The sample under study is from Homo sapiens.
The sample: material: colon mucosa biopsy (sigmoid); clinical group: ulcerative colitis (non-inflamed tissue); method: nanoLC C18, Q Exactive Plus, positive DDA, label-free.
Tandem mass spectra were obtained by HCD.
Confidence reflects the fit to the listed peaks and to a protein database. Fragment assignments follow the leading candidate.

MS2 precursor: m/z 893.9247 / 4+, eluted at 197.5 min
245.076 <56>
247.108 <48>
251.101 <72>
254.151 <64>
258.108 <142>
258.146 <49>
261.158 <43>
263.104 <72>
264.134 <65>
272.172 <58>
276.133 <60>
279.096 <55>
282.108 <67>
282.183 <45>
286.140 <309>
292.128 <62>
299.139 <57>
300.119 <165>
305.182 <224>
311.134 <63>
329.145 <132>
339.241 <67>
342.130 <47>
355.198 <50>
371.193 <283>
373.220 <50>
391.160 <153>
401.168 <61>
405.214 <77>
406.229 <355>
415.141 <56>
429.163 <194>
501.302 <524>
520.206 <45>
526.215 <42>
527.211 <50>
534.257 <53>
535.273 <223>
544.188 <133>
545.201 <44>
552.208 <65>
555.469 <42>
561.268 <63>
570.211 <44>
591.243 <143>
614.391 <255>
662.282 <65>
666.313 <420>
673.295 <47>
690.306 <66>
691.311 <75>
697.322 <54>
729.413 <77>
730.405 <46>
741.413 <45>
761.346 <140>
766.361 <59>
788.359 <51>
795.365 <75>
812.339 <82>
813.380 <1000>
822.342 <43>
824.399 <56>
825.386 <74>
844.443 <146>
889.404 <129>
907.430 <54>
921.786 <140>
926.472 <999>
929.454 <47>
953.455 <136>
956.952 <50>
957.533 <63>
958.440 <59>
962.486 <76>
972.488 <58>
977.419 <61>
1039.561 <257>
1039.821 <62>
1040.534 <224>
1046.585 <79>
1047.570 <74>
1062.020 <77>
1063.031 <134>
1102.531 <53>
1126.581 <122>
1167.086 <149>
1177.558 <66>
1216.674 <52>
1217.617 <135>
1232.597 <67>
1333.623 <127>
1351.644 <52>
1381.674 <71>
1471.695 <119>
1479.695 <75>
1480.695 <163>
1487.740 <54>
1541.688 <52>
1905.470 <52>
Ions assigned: 501.30 = y4+; 614.39 = y5+; 729.41 = y6+; 844.44 = y7+; 957.53 = y8+; 1217.62 = y10+; 1479.70 = y12+; 926.47 = y15++; 1062.02 = y18++; 1167.09 = y20++; 371.19 = b3+; 534.26 = b4+; 697.32 = b5+; 812.34 = b6+; 258.15 = y2-H2O+; 535.27 = y9-NH3++; 953.46 = y16-NH3++; 889.40 = parent-H2O++++; 282.11 = int DPS-H2O; 282.18 = int PIA; 300.12 = int DPS; 339.24 = int LPK; 342.13 = int DEP; 355.20 = int PKE; 429.16 = int PSDE; 526.22 = int PSDEP; 766.36 = int PFKFDM
Top hit: LEQYYDPSDEPIAEAPFKFDMELDDLPKEK
Confidence in the match: 90%
Other contenders: none found
Mods: none | Precursor mass error: +2.9 ppm | Share of listed intensity explained: 36% | Backbone bonds with an ion: 14 of 29 | Measured neutral mass: 3571.670 Da